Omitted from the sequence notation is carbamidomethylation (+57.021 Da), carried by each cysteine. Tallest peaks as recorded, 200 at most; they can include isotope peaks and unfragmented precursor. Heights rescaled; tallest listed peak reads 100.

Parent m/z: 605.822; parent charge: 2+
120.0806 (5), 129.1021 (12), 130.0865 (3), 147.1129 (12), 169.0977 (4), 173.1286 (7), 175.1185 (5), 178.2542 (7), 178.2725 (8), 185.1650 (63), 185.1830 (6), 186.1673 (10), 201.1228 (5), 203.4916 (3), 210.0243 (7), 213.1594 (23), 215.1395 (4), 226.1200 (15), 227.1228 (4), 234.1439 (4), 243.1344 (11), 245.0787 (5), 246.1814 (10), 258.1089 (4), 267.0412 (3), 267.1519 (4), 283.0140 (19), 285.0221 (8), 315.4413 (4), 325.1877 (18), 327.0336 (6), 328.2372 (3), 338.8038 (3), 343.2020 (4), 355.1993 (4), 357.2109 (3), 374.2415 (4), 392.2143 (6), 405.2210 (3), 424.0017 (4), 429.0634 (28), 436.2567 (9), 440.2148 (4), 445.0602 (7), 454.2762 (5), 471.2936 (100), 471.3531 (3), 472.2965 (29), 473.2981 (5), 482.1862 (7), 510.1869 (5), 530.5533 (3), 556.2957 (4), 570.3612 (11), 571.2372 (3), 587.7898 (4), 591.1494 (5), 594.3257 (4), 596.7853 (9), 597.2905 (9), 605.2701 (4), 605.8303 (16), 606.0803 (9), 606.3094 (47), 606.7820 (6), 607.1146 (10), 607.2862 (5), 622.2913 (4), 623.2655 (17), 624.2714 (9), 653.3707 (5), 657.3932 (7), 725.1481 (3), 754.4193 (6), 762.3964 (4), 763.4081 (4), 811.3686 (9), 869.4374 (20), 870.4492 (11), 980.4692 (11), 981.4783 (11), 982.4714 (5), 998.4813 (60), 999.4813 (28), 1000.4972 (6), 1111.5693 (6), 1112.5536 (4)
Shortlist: {"VLEDN[-17.0265]SVPQVK": "75%", "anything else": "25%"}
Neutral mass: 1209.629 Da
Fragment matches:
129.1021  y1-H2O
130.0865  y1-NH3
147.1129  y1
185.1650  a2
186.1673  a2 isotope
213.1594  b2
215.1395  internal LE-CO
226.1200  internal PQ
227.1228  internal PQ isotope
243.1344  internal LE
245.0787  internal ED
246.1814  y2
325.1877  internal VPQ
357.2109  y3-NH3
374.2415  y3
471.2936  y4
472.2965  y4 isotope
473.2981  y4 2nd isotope
570.3612  y5
623.2655  b6-H2O
624.2714  b6-H2O isotope
657.3932  y6
869.4374  y8
980.4692  y9-H2O
981.4783  y9-H2O isotope
998.4813  y9
999.4813  y9 isotope
1111.5693  y10

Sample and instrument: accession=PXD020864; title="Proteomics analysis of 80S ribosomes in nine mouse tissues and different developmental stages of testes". The material is from Mus musculus. Sample conditions: material: kidney; time: adult; extract: 80S ribosome (monosome) proteins. Proteins were digested with trypsin. Which instrument and fragmentation? Orbitrap Fusion Lumos and HCD.